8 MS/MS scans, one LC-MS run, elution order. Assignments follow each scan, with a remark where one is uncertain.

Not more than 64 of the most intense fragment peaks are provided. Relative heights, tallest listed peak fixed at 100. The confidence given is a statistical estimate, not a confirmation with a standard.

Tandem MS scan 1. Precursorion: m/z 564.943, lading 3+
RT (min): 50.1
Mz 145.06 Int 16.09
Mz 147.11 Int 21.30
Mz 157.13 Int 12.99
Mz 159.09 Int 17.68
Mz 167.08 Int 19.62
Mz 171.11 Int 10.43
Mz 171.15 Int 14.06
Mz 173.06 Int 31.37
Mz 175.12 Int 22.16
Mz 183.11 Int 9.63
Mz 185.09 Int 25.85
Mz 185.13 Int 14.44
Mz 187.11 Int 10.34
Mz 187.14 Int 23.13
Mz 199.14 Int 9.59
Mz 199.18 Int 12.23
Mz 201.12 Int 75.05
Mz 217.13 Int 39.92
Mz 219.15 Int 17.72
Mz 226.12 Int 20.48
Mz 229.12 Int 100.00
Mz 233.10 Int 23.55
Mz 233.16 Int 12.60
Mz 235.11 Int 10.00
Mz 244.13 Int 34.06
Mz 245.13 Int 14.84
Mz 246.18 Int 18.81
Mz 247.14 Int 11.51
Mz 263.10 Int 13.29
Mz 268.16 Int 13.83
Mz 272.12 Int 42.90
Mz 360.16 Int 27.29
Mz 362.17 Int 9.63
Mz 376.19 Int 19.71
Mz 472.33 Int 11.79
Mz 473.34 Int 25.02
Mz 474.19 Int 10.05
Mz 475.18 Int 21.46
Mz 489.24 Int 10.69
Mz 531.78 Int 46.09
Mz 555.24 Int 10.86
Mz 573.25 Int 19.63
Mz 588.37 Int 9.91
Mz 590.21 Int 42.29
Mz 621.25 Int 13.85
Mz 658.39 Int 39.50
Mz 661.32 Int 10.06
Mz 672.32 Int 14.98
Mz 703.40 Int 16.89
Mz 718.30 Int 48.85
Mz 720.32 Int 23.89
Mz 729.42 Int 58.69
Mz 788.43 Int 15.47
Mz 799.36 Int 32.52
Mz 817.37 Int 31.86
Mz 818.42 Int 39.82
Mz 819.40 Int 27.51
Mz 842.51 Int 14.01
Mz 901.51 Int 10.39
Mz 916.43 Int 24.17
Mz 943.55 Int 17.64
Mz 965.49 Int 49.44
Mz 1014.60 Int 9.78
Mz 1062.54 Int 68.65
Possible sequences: {"DGVVEMPFDDDKVVK": "firm"}
PTMs: none | Cleavages seen: 10 of 14 | Protein match: Proteasome subunit beta (MMYC01_206607, A0A175VWG0) | Order taken from the database: D1-G2, V4-M6, K12-V13
Peaks accounted for: 145.06 [a2] | 147.11 [y1] | 173.06 [b2] | 244.13 [a3] | 246.18 [y2] | 272.12 [b3] | 360.16 [internal VEM] | 473.34 [y4] | 475.18 [internal PFDD] | 531.78 [y9++] | 588.37 [y5] | 590.21 [internal PFDDD] | 703.40 [y6] | 718.30 [internal PFDDDK] | 818.42 [y7] | 965.49 [y8] | 1062.54 [y9]

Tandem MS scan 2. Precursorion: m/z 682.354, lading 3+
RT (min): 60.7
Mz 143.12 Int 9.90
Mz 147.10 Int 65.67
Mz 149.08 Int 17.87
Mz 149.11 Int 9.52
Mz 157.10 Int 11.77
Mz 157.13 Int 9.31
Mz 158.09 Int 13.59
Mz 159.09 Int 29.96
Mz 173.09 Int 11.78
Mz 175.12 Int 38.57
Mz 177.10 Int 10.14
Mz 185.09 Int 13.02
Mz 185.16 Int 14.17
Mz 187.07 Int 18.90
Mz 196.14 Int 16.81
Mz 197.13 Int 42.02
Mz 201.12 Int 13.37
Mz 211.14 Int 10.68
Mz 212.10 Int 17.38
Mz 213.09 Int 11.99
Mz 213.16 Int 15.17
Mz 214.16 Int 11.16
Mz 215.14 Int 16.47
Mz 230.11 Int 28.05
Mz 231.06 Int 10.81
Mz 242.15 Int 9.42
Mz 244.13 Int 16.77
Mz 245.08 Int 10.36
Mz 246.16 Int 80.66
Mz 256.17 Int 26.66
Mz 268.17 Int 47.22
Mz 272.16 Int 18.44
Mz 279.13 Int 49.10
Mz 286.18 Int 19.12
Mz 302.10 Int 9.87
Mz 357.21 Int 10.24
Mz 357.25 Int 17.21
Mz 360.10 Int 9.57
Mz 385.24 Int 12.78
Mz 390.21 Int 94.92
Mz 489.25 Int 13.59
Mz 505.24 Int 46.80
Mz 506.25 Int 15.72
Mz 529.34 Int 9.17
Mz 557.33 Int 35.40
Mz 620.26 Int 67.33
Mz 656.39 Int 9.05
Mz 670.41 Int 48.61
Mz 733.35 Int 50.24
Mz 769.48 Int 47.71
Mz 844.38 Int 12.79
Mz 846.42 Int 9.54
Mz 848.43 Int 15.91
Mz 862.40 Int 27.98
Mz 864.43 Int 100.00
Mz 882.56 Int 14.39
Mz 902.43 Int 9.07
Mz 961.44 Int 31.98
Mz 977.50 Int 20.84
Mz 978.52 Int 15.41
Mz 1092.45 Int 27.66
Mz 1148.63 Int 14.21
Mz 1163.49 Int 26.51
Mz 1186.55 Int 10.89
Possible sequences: {"KDTVLIVLADDELDDGSAR": "firm"}
PTMs: none | Cleavages seen: 14 of 18 | Protein match: Cell division control protein 48 (MMYC01_207717, A0A175VYV0) | Order taken from the database: K1-D2, V4-L5, G16-S17
Peaks accounted for: 158.09 [y1-NH3] | 173.09 [b3++] | 175.12 [y1] | 185.16 [internal VL-CO] | 187.07 [internal AD] | 201.12 [internal TV] | 213.16 [internal VL] | 231.06 [internal DD] | 244.13 [b2] | 245.08 [internal DE] | 246.16 [y2] | 302.10 [internal ADD] | 360.10 [internal DDE] | 385.24 [b7++] | 390.21 [y4] | 505.24 [y5] | 529.34 [a5] | 557.33 [b5] | 620.26 [y6] | 670.41 [b6] | 733.35 [y7] | 769.48 [b7] | 844.38 [y8-H2O] | 848.43 [b16-NH3++] | 862.40 [y8] | 882.56 [b8] | 1092.45 [y10] | 1163.49 [y11]

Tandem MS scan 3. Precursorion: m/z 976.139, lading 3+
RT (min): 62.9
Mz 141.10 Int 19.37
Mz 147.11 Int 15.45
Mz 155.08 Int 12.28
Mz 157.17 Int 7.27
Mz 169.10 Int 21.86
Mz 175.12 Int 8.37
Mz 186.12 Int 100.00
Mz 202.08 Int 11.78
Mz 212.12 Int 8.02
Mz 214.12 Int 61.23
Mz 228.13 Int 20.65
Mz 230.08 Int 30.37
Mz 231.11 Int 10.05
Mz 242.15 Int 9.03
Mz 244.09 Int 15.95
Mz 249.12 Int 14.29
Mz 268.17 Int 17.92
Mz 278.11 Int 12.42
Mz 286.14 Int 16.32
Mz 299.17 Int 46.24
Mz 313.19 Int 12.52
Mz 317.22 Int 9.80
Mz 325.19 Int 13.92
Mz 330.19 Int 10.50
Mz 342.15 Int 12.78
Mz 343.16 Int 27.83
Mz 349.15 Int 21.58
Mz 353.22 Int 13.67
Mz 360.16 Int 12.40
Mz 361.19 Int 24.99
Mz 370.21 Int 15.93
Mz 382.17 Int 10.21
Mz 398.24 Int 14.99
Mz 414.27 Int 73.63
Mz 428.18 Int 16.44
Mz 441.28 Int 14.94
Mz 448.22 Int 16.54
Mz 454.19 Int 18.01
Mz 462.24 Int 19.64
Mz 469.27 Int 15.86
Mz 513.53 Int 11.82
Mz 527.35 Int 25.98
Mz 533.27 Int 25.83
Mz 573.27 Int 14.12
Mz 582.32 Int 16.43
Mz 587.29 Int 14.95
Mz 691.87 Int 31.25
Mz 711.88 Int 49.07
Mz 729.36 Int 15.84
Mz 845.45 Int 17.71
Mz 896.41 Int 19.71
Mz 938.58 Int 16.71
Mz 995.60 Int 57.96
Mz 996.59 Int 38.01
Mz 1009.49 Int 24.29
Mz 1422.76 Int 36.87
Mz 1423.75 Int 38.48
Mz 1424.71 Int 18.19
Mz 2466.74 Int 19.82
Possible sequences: {"NVFTENIDNLDNDPSGADGPAKDLPGLK": "good"}
PTMs: none | Cleavages seen: 10 of 27 | Protein match: alkaline phosphatase (MMYC01_206599, A0A175VVY6) | Order taken from the database: N1-V2, E5-D13, P14-D18, P20-D23, G26-L27
Peaks accounted for: 141.10 [internal PA-CO] | 147.11 [y1] | 155.08 [internal GP] | 169.10 [internal PA] | 186.12 [a2] | 202.08 [internal DN-CO] | 214.12 [b2] | 228.13 [internal NI] | 230.08 [internal DN] | 231.11 [internal FT-H2O] | 244.09 [internal EN] | 249.12 [internal FT] | 268.17 [internal LPG] | 313.19 [y6-NH3++] | 317.22 [y3] | 343.16 [internal NID] | 361.19 [b3] | 414.27 [y4] | 428.18 [internal PSGAD] | 462.24 [b4] | 527.35 [y5] | 573.27 [b5-H2O] | 582.32 [y12-H2O++] | 711.88 [y15++] | 938.58 [y9] | 995.60 [y10] | 1422.76 [y15] | 1423.75 [y15 isotope]

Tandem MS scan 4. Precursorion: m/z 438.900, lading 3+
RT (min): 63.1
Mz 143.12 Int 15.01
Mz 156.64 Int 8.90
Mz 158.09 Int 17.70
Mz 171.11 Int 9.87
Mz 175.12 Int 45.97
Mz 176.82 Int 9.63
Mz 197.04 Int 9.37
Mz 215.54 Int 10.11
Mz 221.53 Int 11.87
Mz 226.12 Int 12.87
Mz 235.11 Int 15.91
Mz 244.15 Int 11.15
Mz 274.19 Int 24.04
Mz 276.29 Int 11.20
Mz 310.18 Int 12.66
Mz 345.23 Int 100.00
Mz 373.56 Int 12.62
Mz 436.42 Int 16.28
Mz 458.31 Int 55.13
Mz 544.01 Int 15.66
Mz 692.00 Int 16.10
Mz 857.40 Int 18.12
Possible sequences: {"DKFGFDFIAVR": "good"}
PTMs: none | Cleavages seen: 4 of 10 | Protein match: type I protein arginine methyltransferase (MMYC01_209513, A0A175VTK1) | Order taken from the database: D1-F7
Peaks accounted for: 143.12 [internal AV-CO] | 158.09 [y1-NH3] | 171.11 [internal AV] | 175.12 [y1] | 226.12 [b2-H2O] | 274.19 [y2] | 345.23 [y3] | 458.31 [y4]

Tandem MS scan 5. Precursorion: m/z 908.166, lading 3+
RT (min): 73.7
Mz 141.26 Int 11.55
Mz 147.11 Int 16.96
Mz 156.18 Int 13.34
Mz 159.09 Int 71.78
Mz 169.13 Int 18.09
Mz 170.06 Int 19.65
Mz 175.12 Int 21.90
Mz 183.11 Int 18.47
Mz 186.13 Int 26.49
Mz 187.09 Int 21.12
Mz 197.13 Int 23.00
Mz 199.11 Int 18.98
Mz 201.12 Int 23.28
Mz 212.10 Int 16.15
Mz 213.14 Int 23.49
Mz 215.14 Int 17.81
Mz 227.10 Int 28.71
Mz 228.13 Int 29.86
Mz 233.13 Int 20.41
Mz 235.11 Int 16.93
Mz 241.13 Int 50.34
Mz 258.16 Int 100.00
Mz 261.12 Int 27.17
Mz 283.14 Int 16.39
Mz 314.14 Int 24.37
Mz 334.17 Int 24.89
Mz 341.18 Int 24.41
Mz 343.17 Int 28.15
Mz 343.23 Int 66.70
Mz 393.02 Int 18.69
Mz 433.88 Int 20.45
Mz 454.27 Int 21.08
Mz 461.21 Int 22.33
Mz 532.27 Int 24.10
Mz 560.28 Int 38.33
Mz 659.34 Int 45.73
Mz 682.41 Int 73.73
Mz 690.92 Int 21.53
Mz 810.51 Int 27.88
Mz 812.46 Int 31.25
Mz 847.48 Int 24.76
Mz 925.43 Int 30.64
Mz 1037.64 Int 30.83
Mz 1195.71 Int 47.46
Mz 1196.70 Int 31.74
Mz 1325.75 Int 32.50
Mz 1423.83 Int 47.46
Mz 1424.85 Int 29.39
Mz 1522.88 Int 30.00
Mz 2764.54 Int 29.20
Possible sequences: {"WVGAINPESFVVVEGTVQKPLEPVK": "good"}
PTMs: none | Cleavages seen: 9 of 24 | Protein match: Probable aspartate--tRNA ligase, cytoplasmic (MMYC01_206512, A0A175VYV2) | Order taken from the database: W1-G3, A4-V11, V13-E14, G15-T16, V17-Q18, P20-E22, P23-V24
Peaks accounted for: 147.11 [y1] | 159.09 [imm W] | 228.13 [internal VGA] | 258.16 [a2] | 314.14 [internal PES] | 343.17 [b3] | 343.23 [y3] | 454.27 [y4-H2O] | 461.21 [internal PESF] | 659.34 [internal PESFVV] | 682.41 [y6] | 810.51 [y7] | 1037.64 [y9] | 1195.71 [y11] | 1423.83 [y13] | 1522.88 [y14]

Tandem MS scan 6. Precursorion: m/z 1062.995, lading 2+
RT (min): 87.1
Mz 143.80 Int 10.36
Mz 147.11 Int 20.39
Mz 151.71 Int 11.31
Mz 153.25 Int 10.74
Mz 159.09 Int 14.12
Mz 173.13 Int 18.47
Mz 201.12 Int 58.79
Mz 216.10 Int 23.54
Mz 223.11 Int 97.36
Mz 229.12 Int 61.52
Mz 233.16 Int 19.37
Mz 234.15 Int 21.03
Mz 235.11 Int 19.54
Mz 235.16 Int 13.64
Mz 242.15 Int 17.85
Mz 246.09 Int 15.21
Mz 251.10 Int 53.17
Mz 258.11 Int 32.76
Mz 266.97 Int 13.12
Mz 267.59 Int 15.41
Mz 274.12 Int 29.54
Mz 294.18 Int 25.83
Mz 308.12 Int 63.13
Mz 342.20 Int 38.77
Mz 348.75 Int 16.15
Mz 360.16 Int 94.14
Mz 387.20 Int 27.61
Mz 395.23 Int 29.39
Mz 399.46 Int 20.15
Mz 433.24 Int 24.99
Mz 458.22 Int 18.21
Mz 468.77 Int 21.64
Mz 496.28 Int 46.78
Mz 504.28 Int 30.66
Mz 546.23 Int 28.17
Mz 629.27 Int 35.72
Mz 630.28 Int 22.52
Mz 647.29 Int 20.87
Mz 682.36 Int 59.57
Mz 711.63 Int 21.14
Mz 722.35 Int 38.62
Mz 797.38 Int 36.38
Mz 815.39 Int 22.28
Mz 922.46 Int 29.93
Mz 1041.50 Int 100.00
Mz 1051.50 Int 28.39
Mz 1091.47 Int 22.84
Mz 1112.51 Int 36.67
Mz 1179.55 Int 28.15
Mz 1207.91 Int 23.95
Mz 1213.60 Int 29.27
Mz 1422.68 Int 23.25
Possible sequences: {"SYGFSLQETAPFDWTTFK": "firm"}
PTMs: none | Cleavages seen: 10 of 17 | Protein match: Glutathione reductase (MMYC01_201999, A0A175WHE1) | Order taken from the database: S1-Y2, F4-E8, T9-A10, P11-F12
Peaks accounted for: 147.11 [y1] | 159.09 [imm W] | 223.11 [a2] | 251.10 [b2] | 294.18 [y2] | 308.12 [b3] | 360.16 [internal PFD] | 395.23 [y3] | 496.28 [y4] | 546.23 [internal PFDW] | 682.36 [y5] | 797.38 [y6] | 1041.50 [y8] | 1213.60 [y10]
Probable second peptide in the scan: DIIFSQELQESLSMAAQSK/2 at m/z 1063.02, with 229.12 [b2] | 234.15 [y2] | 342.20 [b3] | 433.24 [y4] | 504.28 [y5] | 722.35 [y7] | 922.46 [y9]

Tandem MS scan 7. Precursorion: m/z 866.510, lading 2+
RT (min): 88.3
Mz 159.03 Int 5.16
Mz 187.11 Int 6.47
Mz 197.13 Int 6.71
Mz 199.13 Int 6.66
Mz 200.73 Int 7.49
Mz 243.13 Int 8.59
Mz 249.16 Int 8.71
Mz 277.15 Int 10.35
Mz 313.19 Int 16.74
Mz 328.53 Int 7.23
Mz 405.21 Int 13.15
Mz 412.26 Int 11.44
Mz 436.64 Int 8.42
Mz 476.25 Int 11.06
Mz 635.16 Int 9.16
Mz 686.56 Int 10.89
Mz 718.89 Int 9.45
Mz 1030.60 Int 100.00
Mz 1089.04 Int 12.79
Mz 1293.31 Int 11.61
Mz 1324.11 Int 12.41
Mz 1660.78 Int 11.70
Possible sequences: {"YIQALIPAVVNIVYR": "good"}
PTMs: none | Cleavages seen: 4 of 14 | Protein match: Globin-sensor domain-containing protein (MMYC01_206306, A0A175VX62) | Order taken from the database: Y1-I2, P7-R15
Peaks accounted for: 249.16 [a2] | 277.15 [b2] | 313.19 [internal IQA] | 405.21 [b3] | 476.25 [b4] | 1030.60 [y9]

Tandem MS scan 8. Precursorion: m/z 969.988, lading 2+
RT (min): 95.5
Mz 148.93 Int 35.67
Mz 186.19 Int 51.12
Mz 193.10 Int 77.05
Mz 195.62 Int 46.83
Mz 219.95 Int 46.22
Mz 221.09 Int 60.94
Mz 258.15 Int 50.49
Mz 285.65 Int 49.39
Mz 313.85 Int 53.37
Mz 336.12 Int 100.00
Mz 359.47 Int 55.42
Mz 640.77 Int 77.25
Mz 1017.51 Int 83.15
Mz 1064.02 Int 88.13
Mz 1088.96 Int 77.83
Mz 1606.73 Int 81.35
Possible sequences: {"GYDVFLNIVLDDAVEEK": "tentative"}
Peaks accounted for: 193.10 [a2] | 221.09 [b2] | 258.15 [y2-H2O] | 336.12 [b3] | 1017.51 [y9]

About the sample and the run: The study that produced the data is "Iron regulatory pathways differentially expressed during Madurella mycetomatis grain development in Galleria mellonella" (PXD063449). Material from Madurella mycetomatis was analysed. Experimental condition: strain: MM55; material: mycelia; treatment: iron limitation; time: 7 days; medium: iron-deplete yeast nitrogen base with glucose and glutamine, pH 6.5; extract: SDS lysate, FASP tryptic digest. Protease for the digest: trypsin. Mass spectrometer: Q Exactive. Fragmentation method: HCD.